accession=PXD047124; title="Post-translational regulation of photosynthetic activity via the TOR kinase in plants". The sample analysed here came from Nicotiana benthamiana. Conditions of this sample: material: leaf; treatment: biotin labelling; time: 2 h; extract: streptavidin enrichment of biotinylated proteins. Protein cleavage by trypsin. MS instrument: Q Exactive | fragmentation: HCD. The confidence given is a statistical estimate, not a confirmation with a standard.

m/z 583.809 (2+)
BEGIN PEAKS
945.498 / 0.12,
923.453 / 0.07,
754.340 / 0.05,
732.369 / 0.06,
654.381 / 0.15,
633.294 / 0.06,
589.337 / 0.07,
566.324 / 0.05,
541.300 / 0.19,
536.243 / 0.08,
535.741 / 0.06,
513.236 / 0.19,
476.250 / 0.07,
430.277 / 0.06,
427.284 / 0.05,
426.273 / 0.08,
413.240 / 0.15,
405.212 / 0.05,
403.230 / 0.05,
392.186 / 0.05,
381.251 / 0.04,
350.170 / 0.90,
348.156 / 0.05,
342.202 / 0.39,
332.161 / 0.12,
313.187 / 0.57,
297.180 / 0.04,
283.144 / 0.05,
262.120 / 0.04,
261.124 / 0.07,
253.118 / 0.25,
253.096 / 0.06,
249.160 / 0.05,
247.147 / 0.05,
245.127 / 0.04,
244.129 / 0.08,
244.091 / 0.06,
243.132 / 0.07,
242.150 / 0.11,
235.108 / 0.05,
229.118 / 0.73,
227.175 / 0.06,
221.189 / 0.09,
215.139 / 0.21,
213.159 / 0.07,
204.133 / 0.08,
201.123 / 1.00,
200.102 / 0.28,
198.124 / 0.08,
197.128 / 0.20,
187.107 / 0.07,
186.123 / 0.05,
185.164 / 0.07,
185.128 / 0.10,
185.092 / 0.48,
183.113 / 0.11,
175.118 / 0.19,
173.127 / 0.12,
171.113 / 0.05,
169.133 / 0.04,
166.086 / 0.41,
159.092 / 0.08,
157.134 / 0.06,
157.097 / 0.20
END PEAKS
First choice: DLLAQLYPSF
Match confidence: very strong, 99%
Formula: C56H83N11O16; Matched intensity: 70%; Cleavages seen: 8 of 9; Protein match: Photosystem I P700 chlorophyll a apoprotein A1 (psaA, Q3C1H8); Precursor neutral mass: 1165.603 Da; Cleavage: one end was not made by the enzyme; Stretches of unproven order: D1-L2
Annotated peaks:
m/z 201.123: a2
m/z 350.170: y3
m/z 229.118: b2
m/z 313.187: internal LAQ
m/z 185.092: internal PS
m/z 166.086: y1
m/z 342.202: b3
m/z 200.102: internal AQ
m/z 253.118: y2
m/z 157.097: internal PS-CO
m/z 541.300: b5
m/z 513.236: y4
m/z 413.240: b4
m/z 654.381: b6
m/z 332.161: y3-H2O
m/z 242.150: internal QL
m/z 185.128: internal LA
m/z 426.273: internal LLAQ
m/z 476.250: internal AQLY
m/z 261.124: internal YP
m/z 157.134: internal LA-CO
m/z 227.175: internal LL
m/z 348.156: internal YPS
m/z 235.108: y2-H2O
m/z 405.212: internal QLY